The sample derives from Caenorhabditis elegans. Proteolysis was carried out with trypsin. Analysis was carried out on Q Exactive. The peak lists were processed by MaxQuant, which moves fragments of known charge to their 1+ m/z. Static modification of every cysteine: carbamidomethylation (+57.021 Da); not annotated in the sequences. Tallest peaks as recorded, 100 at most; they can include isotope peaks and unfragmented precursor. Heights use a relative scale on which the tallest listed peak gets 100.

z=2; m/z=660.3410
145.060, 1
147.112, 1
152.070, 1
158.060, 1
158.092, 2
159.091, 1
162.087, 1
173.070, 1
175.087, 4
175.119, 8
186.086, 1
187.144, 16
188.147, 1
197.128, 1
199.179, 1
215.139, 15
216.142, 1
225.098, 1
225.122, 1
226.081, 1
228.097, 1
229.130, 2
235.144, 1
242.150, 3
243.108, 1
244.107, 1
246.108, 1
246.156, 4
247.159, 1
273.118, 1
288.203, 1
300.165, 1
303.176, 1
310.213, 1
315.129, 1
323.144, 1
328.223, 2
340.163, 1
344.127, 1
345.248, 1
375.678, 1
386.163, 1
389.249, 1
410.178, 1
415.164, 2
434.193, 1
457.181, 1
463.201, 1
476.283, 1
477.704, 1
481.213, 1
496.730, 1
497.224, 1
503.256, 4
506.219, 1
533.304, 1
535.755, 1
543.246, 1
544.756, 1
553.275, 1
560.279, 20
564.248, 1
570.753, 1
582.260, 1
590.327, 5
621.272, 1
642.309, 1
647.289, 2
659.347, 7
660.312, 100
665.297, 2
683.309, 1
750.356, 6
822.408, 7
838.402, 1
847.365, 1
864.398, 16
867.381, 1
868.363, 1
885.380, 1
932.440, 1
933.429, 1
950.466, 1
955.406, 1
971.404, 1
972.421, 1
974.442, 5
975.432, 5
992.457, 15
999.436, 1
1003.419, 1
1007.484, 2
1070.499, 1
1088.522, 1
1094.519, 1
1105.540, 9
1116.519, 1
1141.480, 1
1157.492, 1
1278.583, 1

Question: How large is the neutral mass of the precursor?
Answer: With 1.00728 as the proton mass, (m/z − 1.00728) × 2 = 1318.667 Da.

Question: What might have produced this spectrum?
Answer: {"TLIQNCGGSTIR": "99%"}

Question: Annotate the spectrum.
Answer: y8 864.398, a2 187.144, y9 992.457, b2 215.139, y10 1105.540, y1 175.119, y7 750.356, y6 590.327, y9-H2O 974.442, y9-NH3 975.432, internal IQ 242.150, y1-NH3 158.092, b3 328.223, y5 533.304, y8-NH3 847.365, y7^2 375.678, y3 389.249, internal GS 145.060, b2 iso1 216.142, y10-NH3^2 544.756, b3-H2O 310.213, y2 288.203, a2 iso1 188.147, y9^2 496.730, internal QN 243.108, internal GST-H2O 228.097, y4 476.283, y10-NH3 1088.522, b2-H2O 197.128, y10^2 553.275, internal GST 246.108

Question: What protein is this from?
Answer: T-complex protein 1 subunit gamma (cct-3, Q9N4J8), residues 452 to 463.

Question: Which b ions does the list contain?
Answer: b2 and b3.